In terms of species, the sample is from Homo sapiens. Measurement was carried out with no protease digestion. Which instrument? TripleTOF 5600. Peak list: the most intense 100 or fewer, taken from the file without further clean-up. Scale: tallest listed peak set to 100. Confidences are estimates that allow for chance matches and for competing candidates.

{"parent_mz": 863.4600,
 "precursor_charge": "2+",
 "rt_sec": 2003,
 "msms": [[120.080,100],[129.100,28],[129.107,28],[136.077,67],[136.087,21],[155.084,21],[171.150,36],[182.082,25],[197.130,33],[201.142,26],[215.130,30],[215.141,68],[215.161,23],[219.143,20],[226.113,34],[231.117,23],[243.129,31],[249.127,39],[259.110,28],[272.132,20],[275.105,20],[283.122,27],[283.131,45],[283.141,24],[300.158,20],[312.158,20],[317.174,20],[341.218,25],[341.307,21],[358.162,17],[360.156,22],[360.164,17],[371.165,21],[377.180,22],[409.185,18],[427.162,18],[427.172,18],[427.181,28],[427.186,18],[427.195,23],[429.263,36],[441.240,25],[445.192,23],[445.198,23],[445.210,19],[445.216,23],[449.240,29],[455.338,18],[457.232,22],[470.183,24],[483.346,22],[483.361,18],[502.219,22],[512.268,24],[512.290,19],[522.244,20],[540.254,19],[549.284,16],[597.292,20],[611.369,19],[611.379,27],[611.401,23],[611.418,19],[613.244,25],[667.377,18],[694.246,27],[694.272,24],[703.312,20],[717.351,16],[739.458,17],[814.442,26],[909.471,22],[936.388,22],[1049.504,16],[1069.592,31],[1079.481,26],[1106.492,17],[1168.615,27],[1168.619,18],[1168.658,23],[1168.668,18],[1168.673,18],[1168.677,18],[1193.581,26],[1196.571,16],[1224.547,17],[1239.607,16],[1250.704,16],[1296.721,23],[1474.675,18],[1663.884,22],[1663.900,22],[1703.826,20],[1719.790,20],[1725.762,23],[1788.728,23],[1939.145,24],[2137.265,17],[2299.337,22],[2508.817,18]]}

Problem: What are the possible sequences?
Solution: EISDIGAKIAAVQFTY, probability 99%

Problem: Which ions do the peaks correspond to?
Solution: 120.080 -> imm(F), 136.077 -> imm(Y), 182.082 -> y1, 215.141 -> a2, 283.131 -> y2, 312.158 -> b3-H2O, 427.181 -> b4-H2O, 445.192 -> b4, 512.290 -> y9-NH3++, 540.254 -> y4-H2O, 597.292 -> b6-H2O, 814.442 -> b8, 1069.592 -> b11, 1168.619 -> y11, 1168.658 -> b12, 1296.721 -> b13

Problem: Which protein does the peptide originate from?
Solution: Cochlin (COCH, O43405), residues 398 to 413.

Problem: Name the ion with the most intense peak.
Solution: Peak at m/z 120.080, assigned imm(F): the immonium ion of phenylalanine.

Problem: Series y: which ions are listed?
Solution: y1, y2 and y11.

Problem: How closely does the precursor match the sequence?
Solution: Referenced to the computed m/z of 863.4565, the error is +4.0 ppm.